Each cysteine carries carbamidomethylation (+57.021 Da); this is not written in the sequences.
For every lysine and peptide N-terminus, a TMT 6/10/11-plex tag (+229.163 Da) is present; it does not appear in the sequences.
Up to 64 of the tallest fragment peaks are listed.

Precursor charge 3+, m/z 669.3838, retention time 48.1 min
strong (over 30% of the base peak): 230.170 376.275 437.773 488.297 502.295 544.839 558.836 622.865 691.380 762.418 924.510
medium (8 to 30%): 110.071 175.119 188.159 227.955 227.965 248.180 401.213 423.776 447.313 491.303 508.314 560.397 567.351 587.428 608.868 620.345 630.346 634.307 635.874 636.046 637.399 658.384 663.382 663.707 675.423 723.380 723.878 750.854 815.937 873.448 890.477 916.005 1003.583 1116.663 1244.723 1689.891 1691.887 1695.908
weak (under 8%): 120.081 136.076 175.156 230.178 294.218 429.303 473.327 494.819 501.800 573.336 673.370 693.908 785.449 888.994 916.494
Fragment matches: cleaved tag (230.170), b5(2+) (502.295), y1 (376.275), b7(2+) (622.865), y5 (762.418), b4(2+) (437.773), b6(2+) (558.836), y4 (691.380), y3 (620.345), b5 (1003.583), b8(2+) (658.384), y2 (491.303), b6 (1116.663), precursor-H2O(3+) (663.382), b1 (587.428), precursor-NH3(3+) (663.707), y6-NH3 (873.448), y6 (890.477), b7 (1244.723), b11(2+) (815.937), y4-H2O (673.370), b9(2+) (693.908), b1(2+) (294.218)
Possible peptides:
  KTGEELQAAEDK	confident, 99%
Chemical formula: C78[13C]12H151N18[15N]3O29
Cleavages seen: 9 of 11
Peptide ends: one end was not made by the enzyme

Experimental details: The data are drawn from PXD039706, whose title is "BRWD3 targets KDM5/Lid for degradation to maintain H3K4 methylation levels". Sample origin: Drosophila melanogaster. Recorded for this sample: material: embryos; time: 18-24 h after egg laying; extract: anti-HA immunoprecipitation; mixed conditions: BRWD3-HA IP and Oregon-R control IP, 3 replicates each. Enzyme: trypsin. Mass spectrometer Orbitrap Fusion, fragmentation HCD.